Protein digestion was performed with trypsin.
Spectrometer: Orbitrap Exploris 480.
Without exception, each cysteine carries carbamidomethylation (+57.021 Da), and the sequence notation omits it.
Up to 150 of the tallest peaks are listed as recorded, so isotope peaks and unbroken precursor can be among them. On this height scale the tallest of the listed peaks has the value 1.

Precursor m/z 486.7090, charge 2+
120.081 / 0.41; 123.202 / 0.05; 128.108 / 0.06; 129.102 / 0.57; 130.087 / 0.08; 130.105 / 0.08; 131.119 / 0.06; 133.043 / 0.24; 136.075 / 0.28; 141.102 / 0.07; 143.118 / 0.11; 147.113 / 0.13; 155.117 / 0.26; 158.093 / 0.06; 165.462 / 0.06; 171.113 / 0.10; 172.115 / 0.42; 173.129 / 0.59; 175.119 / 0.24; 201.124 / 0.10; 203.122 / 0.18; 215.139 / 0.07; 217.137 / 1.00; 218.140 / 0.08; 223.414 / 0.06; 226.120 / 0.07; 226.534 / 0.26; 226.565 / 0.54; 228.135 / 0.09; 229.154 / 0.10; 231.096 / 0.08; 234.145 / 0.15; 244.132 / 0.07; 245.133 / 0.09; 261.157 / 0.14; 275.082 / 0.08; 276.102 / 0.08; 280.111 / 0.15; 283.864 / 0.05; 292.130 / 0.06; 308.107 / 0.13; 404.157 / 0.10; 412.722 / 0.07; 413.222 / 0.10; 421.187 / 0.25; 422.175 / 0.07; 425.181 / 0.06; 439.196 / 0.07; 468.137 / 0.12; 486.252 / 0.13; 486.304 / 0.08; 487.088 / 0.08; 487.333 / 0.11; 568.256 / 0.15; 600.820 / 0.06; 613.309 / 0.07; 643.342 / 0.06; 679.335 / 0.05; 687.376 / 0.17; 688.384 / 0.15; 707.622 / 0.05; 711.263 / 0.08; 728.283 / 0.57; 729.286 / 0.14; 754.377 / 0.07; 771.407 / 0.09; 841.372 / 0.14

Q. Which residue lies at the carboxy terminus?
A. It is lysine (K).

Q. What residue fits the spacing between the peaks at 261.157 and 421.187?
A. The separation is 160.030, consistent with cysteine (C) with carbamidomethylation at residue mass 160.031.

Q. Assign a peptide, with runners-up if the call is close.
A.
1) MICFCNK, 99%

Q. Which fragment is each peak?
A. 147.113 y1, 261.157 y2, 421.187 y3, 568.256 y4, 728.283 y5, 841.372 y6, 245.133 b2, 129.102 y1-18, 130.087 y1-17, 244.132 y2-17, 404.157 y3-17, 711.263 y5-17, 217.137 a2, 468.137 int CFC, 120.081 imm(F), 133.043 imm(C(cam)), 130.105 y1-18 isotope, 218.140 a2 isotope, 729.286 y5 isotope

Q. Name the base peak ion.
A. m/z 217.137 is identified as a2, representing the first 2 residues (MI), charge 1+, minus CO.